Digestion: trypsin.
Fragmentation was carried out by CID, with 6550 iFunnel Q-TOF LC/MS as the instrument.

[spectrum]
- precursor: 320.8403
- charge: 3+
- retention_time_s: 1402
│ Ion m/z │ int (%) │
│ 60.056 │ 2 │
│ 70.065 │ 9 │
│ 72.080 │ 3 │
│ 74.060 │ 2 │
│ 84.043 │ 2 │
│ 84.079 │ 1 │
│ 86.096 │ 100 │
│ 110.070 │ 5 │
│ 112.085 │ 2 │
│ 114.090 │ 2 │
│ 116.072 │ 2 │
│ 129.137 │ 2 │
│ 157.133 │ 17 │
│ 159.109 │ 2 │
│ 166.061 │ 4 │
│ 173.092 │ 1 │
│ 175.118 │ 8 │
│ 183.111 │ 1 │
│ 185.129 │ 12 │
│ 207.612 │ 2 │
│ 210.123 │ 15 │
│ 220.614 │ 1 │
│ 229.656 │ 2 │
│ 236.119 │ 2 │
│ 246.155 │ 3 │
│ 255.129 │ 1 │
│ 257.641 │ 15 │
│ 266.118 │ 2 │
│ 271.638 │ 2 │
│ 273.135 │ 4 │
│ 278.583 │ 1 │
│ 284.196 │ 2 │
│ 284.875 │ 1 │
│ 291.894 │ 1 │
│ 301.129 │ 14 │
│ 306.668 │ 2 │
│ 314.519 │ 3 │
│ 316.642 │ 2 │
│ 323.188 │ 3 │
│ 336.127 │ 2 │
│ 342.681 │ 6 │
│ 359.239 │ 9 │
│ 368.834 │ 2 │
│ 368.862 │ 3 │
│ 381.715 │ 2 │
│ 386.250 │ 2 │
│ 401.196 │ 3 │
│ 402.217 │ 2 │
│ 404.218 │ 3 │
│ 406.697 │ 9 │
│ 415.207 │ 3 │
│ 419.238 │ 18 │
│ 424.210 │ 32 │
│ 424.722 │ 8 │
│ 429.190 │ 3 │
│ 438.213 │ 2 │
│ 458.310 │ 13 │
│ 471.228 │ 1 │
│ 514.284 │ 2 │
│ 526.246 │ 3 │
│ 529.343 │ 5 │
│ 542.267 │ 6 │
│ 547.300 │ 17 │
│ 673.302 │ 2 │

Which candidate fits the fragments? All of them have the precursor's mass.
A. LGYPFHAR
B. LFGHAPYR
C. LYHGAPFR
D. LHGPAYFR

Best fit: C
Matched b and y ion counts: 3 for A, 2 for B, 11 for C and 2 for D.

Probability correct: 99%
Fragment assignments:
70.07  immonium P
86.10  immonium L/I
110.07  immonium H
112.09  immonium R-NH3
175.12  y1
207.61  b3²⁺
210.12  y3²⁺
236.12  b4²⁺
271.64  b5²⁺
273.14  int YH-CO
301.13  int YH
342.68  y6²⁺
402.22  y3-NH3
419.24  y3
424.21  y7²⁺
471.23  b4
542.27  b5
547.30  y5